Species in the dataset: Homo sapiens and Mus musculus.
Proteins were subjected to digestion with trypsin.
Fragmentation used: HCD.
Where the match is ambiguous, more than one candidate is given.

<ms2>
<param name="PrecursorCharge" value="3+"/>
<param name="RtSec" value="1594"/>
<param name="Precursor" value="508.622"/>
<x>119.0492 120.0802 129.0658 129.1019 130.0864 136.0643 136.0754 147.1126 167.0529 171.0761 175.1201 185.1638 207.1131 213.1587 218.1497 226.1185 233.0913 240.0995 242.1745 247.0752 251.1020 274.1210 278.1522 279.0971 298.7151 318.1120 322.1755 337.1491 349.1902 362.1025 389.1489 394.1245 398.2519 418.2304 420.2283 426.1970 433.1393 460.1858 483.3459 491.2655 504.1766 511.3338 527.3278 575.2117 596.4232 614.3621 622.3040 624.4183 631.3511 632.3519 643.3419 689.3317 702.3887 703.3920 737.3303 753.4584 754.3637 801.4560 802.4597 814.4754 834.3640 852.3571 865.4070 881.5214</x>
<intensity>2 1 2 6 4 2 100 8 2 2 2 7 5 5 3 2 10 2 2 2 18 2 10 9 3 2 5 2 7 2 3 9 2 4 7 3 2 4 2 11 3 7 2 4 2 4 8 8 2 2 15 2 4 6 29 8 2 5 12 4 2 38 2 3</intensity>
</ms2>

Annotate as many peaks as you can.
y1+ = 147.1126, y2+ = 218.1497, y4+ = 418.2304, y6+ = 643.3419, y6++ = 322.1755, b3+ = 398.2519, b4+ = 511.3338, b5+ = 624.4183, b6+ = 753.4584, b7+ = 881.5214, y1-H2O+ = 129.1019, y1-NH3+ = 130.0864, a5+ = 596.4232

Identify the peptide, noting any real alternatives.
{"LRQLLEQPQAEAK": "99%"}
Probable second peptide in the scan: YDDMAAAMK [z=2] - y2+ = 278.1522, b2+ = 279.0971, y3+ = 349.1902, b3+ = 394.1245, y4+ = 420.2283, y5+ = 491.2655, y6+ = 622.3040, y7+ = 737.3303, y8+ = 852.3571